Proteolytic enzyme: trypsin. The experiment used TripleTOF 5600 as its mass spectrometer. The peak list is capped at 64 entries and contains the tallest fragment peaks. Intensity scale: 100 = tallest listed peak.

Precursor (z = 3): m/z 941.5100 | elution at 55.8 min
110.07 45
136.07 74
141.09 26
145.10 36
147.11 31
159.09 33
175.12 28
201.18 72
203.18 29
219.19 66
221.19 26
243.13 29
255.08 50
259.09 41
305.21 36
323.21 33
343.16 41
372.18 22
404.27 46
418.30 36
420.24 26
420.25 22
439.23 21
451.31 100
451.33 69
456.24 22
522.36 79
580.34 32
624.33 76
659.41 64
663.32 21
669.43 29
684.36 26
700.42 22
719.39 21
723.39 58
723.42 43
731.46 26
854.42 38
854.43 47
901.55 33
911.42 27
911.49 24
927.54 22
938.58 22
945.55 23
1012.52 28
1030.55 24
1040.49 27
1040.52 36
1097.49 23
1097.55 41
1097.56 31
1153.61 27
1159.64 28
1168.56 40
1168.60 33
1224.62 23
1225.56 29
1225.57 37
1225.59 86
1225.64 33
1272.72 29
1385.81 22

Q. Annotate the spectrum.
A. 1225.59 -> b10 | 522.36 -> y2 | 624.33 -> b3 | 451.33 -> y1 | 659.41 -> y3 | 723.39 -> b4 | 854.43 -> b5 | 110.07 -> H immonium | 1168.56 -> b9 | 901.55 -> y5 | 1272.72 -> y8 | 1159.64 -> y7 | 1040.49 -> b7 | 420.24 -> b1 | 1385.81 -> y9

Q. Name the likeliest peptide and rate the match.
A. (itraq8)-DGFVMGEGAGVLLLEELEHAK(itraq8)
Estimated confidence: firm

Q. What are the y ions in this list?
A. y1, y2, y3, y5, y7, y8 and y9.

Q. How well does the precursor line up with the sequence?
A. The computed m/z is 941.5121; the error is therefore -2.3 ppm.